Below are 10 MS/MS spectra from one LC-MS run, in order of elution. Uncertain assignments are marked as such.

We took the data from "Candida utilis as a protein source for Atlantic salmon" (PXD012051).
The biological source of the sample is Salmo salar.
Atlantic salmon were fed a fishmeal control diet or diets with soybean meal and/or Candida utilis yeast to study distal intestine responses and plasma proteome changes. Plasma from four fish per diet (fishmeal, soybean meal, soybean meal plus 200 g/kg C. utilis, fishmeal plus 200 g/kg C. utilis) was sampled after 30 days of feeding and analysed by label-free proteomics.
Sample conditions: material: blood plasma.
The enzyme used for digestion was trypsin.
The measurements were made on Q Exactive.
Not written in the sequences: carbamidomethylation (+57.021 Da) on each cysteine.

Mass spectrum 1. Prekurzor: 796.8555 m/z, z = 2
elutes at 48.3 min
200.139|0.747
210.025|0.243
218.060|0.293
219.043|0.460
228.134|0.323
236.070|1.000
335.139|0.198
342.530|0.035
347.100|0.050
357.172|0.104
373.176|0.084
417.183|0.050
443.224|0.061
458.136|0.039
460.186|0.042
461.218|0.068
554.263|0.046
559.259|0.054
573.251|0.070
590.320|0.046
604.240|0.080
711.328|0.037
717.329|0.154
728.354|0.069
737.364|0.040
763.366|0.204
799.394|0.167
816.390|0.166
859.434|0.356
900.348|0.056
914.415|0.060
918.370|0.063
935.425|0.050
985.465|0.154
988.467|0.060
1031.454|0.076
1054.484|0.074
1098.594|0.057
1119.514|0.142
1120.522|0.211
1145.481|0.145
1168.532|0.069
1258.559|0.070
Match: NIEGQKEN(+0.98)ACLVCG (good)
Elemental formula: C63H105N19O25S2
Calculated monoisotopic mass: 1591.6970 Da
Error: -0.4 ppm
Backbone bonds with an ion: 8 of 13
Residues the ladder does not order: N1-I2, G4-E7, C13-G14
Annotation:
ion	m/z
y2 +CG	236.070
y3 +V	335.139
b2 +NI	228.134
b3 +E	357.172
b7	799.394
b8 +N(+0.98)	914.415
b9 +A	985.465
b10 +C	1145.481
b10(2+)	573.251
b11 +L	1258.559
y2-H2O	218.060
a2	200.139
internal N(+0.98)AC	347.100
internal EGQK	443.224
internal N(+0.98)ACL	460.186

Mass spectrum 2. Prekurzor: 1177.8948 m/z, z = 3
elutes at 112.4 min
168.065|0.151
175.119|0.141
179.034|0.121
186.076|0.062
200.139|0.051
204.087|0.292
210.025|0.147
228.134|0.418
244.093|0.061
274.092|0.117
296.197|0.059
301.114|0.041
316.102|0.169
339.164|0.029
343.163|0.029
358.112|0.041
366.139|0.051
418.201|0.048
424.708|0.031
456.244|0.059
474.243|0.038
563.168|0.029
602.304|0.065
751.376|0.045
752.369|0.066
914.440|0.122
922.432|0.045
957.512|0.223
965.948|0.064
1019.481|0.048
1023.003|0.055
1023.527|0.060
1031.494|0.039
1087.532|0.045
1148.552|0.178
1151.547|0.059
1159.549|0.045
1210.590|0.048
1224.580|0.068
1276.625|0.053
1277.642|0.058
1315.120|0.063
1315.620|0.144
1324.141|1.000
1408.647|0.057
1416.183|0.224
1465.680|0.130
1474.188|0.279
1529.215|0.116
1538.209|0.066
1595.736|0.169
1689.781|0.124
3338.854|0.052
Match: LNIDQNGQPTFQELSRPN(+0.98)WMSDELIQNANR isolated at M+2 (fair) or LNIDQN(+0.98)GQPTFQELSRPNWMSDELIQNANR isolated at M+2 (speculative)
Annotation (top candidate):
ion	m/z
y1 +R	175.119
y4 +NAN	474.243
y5 +Q	602.304
y8 +ELI	957.512
y10 +SD	1159.549
y17(2+)	1023.003
y18(2+) +E	1087.532
y19(2+) +Q	1151.547
y22(2+) +PTF	1324.141
b2 +LN	228.134
b4 +ID	456.244
y15-NH3(2+)	914.440
y22-H2O(2+)	1315.120
y22-NH3(2+)	1315.620
y26-NH3(2+)	1529.215
b11-H2O	1210.590
a2	200.139
internal DQ	244.093
internal NID	343.163

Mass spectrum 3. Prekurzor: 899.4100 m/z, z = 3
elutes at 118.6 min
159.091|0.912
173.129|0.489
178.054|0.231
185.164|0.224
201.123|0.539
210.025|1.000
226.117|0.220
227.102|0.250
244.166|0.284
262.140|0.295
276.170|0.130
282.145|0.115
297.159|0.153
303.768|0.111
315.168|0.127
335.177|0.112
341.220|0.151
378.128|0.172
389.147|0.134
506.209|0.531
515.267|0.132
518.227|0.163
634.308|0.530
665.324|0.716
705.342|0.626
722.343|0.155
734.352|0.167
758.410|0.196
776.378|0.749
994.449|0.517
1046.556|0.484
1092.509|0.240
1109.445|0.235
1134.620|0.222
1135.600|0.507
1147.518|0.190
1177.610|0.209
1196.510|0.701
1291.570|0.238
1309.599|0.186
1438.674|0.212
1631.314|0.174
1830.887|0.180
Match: ISNSWDMFKEFLSDSMAAKDEDK isolated at M+2 (good)
Elemental formula: C117H176N28O41S2
Calculated monoisotopic mass: 2693.1989 Da
Backbone bonds with an ion: 10 of 22
Residues the ladder does not order: I1-S2, S4-F11, S13-D14, S15-M16, D20-E21, D22-K23
Annotation:
ion	m/z
y2 +DK	262.140
y4 +DE	506.209
y5 +K	634.308
y6 +A	705.342
y7 +A	776.378
y9 +SM	994.449
y11 +SD	1196.510
y12 +L	1309.599
b2 +IS	201.123
b3 +N	315.168
y12-H2O	1291.570
b3-H2O	297.159
a2	173.129
internal FK	276.170
internal SWD	389.147
immonium W	159.091

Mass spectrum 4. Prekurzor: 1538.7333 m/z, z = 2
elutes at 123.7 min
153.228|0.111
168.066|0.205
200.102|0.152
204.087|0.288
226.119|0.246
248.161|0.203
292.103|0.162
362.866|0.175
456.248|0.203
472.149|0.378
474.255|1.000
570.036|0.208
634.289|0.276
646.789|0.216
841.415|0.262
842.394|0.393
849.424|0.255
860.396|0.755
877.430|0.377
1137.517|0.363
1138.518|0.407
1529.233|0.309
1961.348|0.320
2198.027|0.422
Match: QAECLKFPQPAQFIYDGVAEFCPETK isolated at M+3 (tentative) or QAECLKFPQPAQ(+0.98)FIYDGVAEFCPETK isolated at M+2 (speculative) or QAECLKFPQ(+0.98)PAQFIYDGVAEFCPETK isolated at M+2 (speculative)
The 1 Da shift has two readings: isotope or deamidation.
Annotation (top candidate):
ion	m/z
y2 +TK	248.161
y4 +PE	474.255
y5 +C	634.289
y10	1137.517
b2 +QA	200.102
b7	877.430
y4-H2O	456.248
b4-NH3	472.149
b7-NH3	860.396
b20-NH3(2+)	1138.518
a7	849.424
internal PQ	226.119

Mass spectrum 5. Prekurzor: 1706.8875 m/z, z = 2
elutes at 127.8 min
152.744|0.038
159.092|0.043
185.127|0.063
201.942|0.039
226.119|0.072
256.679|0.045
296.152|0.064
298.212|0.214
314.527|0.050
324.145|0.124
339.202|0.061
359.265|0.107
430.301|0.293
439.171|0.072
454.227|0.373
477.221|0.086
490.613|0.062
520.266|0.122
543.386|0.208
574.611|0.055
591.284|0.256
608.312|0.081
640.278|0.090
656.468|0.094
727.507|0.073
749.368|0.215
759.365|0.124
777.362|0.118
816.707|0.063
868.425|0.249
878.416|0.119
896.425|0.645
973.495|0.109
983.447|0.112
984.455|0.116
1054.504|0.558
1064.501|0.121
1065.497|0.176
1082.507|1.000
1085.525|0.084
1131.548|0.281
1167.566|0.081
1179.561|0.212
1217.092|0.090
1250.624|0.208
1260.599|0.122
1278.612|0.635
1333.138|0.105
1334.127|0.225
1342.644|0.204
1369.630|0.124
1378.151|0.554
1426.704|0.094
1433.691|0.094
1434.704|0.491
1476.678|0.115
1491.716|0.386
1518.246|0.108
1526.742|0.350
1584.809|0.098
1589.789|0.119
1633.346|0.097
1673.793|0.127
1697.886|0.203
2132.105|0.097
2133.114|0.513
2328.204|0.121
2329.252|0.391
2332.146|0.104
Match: FASPQLDHWPVPGGHQ(+0.98)YTLEATSYALLALVK isolated at M+2 (good)
Elemental formula: C160H236N38O45
Calculated monoisotopic mass: 3409.7347 Da
Backbone bonds with an ion: 12 of 30
Residues the ladder does not order: F1-D7, P12-Q16, Y17-E20, A21-Y24, L29-K31
Annotation:
ion	m/z
y3 +LVK	359.265
y4 +A	430.301
y5 +L	543.386
y6 +L	656.468
y7 +A	727.507
y20	2133.114
y22 +PV	2329.252
b7	759.365
b8 +H	896.425
b9 +W	1082.507
b10 +P	1179.561
b11 +V	1278.612
b16(2+)	878.416
b20(2+)	1131.548
b24(2+)	1342.644
b25(2+) +A	1378.151
b26(2+) +L	1434.704
b28(2+) +LA	1526.742
b9-H2O	1064.501
b11-H2O	1260.599
b24-NH3(2+)	1334.127
b25-NH3(2+)	1369.630
b28-NH3(2+)	1518.246
a8	868.425
a9	1054.504
a11	1250.624
internal AL	185.127
internal PQ	226.119
internal HW-CO	296.152
internal ALL	298.212
internal HW	324.145
internal PQL	339.202
internal DHW	439.171
internal PQLD	454.227
internal HWPV	520.266
internal PQLDH	591.284
internal PQLDHW	777.362
immonium W	159.092
b9-H2O iso1	1065.497

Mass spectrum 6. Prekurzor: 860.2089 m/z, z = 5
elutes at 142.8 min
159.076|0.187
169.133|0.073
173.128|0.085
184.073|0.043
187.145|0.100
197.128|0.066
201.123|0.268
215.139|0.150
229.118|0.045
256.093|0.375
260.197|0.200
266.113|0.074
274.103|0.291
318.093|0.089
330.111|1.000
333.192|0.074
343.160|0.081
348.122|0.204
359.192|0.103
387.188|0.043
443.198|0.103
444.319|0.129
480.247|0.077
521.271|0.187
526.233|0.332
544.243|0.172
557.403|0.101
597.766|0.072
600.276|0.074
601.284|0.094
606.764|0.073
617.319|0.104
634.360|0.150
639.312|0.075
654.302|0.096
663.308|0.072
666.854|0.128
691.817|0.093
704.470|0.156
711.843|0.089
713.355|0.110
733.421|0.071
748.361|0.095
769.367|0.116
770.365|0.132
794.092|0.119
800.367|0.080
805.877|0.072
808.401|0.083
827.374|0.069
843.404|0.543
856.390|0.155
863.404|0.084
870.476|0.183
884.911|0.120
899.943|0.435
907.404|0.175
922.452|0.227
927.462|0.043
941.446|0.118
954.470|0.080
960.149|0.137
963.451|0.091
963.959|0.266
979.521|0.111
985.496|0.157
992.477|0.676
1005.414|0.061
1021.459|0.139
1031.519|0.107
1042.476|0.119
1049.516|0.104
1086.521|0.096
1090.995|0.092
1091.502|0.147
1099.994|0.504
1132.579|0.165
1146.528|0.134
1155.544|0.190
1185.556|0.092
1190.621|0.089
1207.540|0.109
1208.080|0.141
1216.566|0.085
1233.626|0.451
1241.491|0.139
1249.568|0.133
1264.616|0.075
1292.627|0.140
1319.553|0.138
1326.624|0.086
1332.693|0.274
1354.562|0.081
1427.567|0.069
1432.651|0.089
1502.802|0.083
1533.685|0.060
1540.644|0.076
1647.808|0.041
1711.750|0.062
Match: GTDLTSDTAHFLDHSLGLSDDLGELFDRGDDCDFLIAIK isolated at M+2 (firm)
Elemental formula: C186H284N48O67S
Calculated monoisotopic mass: 4294.0012 Da
Backbone bonds with an ion: 18 of 38
Residues the ladder does not order: G1-T2, T5-L16, S19-D20, L25-F26, R28-D31, C32-D33, I36-A37, I38-K39
Annotation:
ion	m/z
y2 +IK	260.197
y4 +IA	444.319
y5 +L	557.403
y6 +F	704.470
y8 +CD	979.521
y12(2+)	711.843
y13(2+) +D	769.367
y16(2+) +ELF	963.959
y17(2+) +G	992.477
y21(2+)	1207.540
y23(2+) +GL	1292.627
b2 +GT	159.076
b3 +D	274.103
b4 +L	387.188
b16(2+)	856.390
b17(2+) +G	884.911
b18(2+) +L	941.446
b20(2+) +SD	1042.476
b21(2+) +D	1099.994
b24(2+) +LGE	1249.568
y20-NH3(2+)	1155.544
b3-H2O	256.093
b21-H2O(2+)	1090.995
a4	359.192
internal SDD	318.093
b21-H2O(2+) iso1	1091.502

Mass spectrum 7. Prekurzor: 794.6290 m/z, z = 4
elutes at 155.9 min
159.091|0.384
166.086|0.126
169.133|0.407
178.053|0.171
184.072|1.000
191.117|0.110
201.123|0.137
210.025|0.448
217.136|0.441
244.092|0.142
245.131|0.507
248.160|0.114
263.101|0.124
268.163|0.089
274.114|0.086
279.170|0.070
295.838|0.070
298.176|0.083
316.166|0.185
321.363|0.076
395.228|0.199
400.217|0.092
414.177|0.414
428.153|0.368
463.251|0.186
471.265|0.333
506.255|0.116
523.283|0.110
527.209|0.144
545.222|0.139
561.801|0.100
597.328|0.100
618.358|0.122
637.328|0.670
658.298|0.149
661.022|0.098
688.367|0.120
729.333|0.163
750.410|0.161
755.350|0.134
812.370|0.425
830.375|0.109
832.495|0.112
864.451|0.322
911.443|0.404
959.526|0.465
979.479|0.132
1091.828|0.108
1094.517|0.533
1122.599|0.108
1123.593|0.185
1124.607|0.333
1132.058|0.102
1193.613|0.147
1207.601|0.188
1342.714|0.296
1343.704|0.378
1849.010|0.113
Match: EFHMLATVFDENLSWFLDDNINQFTK isolated at M+1 (good)
Elemental formula: C146H208N34O44S
Calculated monoisotopic mass: 3173.4804 Da
Backbone bonds with an ion: 14 of 25
Residues the ladder does not order: E1-H3, V8-F16, T25-K26
Annotation:
ion	m/z
y2 +TK	248.160
y3 +F	395.228
y4 +Q	523.283
y5 +N	637.328
y6 +I	750.410
y7 +N	864.451
y8 +D	979.479
y9 +D	1094.517
y10 +L	1207.601
b3 +EFH	414.177
b4 +M	545.222
b5 +L	658.298
b6 +A	729.333
b7 +T	830.375
y4-NH3	506.255
b4-H2O	527.209
b7-H2O	812.370
b8-H2O	911.443
internal MLA	316.166
immonium W	159.091

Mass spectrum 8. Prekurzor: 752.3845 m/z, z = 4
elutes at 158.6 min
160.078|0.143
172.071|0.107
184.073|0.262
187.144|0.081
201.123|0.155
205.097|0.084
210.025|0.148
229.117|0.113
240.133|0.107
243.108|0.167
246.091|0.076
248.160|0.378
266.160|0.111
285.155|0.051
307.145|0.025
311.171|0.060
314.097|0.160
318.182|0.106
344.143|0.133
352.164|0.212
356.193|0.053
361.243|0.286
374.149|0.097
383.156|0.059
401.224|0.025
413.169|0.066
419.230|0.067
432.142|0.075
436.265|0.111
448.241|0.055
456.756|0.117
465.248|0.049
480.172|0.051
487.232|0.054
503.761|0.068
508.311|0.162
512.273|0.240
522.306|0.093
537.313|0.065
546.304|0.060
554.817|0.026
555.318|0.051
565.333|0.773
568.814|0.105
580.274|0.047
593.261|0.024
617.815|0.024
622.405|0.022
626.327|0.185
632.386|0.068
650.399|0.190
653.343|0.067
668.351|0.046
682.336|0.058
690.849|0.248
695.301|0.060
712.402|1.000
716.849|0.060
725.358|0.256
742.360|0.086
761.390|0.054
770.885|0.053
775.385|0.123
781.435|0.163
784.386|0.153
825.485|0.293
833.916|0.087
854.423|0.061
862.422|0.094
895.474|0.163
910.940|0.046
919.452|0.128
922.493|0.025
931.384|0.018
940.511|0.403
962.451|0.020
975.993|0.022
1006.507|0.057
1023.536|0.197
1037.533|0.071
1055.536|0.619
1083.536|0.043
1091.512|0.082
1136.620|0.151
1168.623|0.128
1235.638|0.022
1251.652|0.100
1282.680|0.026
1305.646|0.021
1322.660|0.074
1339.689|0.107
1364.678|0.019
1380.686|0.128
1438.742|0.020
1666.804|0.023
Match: KHGITIMNQIDDCVGH(+15.99)LDDLFGFLTK isolated at M+3 (good)
Elemental formula: C132H207N35O41S2
Calculated monoisotopic mass: 3002.4630 Da
Backbone bonds with an ion: 18 of 25
Residues the ladder does not order: K1-H2, G3-I4, D12-H16, T25-K26
Annotation:
ion	m/z
y2 +TK	248.160
y3 +L	361.243
y4 +F	508.311
y5 +G	565.333
y6 +F	712.402
y7 +L	825.485
y8 +D	940.511
y9 +D	1055.536
y10 +L	1168.623
b2 +KH	266.160
b4 +GI	436.265
b5 +T	537.313
b6 +I	650.399
b7 +M	781.435
b8 +N	895.474
b8(2+)	448.241
b9 +Q	1023.536
b9(2+)	512.273
b10 +I	1136.620
b10(2+)	568.814
b11 +D	1251.652
b11(2+)	626.327
y8-H2O	922.493
y9-H2O	1037.533
b6-H2O	632.386
b9-NH3	1006.507
b9-NH3(2+)	503.761
b11-NH3(2+)	617.815
a6	622.405
internal ID-CO	201.123
internal FG	205.097
internal ID	229.117
internal NQ	243.108
internal MN	246.091
internal LFG	318.182
internal IDD	344.143
internal FGF	352.164
internal NQI	356.193
internal MNQ	374.149
internal GFLT	419.230
internal LFGF	465.248
internal IMNQ	487.232

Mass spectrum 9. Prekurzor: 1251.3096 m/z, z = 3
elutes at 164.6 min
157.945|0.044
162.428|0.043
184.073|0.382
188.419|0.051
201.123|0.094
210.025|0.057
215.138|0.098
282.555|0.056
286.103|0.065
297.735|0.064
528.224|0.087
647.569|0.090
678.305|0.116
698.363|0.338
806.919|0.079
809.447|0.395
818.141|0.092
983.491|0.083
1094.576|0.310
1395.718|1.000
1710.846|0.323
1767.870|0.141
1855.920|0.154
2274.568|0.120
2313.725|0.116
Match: TDSLEVEM(+15.99)TSYVLLALLSGPSMPGFGLDYSTAIVR isolated at M+3 (tentative)
Annotation:
ion	m/z
y7	809.447
y10 +GLD	1094.576
y13 +PGF	1395.718
y13(2+)	698.363
y16 +PSM	1710.846
y17 +G	1767.870
b3-H2O	286.103
b5-H2O	528.224
internal SL	201.123

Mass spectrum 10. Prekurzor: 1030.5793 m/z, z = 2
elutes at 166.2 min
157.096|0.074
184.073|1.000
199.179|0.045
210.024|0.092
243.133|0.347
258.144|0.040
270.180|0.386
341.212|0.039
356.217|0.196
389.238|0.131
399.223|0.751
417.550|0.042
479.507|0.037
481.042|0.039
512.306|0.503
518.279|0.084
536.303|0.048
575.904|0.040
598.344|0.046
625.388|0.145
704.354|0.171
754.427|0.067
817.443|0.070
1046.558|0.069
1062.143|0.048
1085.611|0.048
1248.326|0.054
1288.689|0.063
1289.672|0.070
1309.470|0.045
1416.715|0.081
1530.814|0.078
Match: GVLELIDSIPLPESRPAPR isolated at M+1 (fair)
Annotation:
ion	m/z
b2 +GV	157.096
b3 +L	270.180
b4 +E	399.223
b5 +L	512.306
b6 +I	625.388
y14-NH3	1530.814
internal LEL	356.217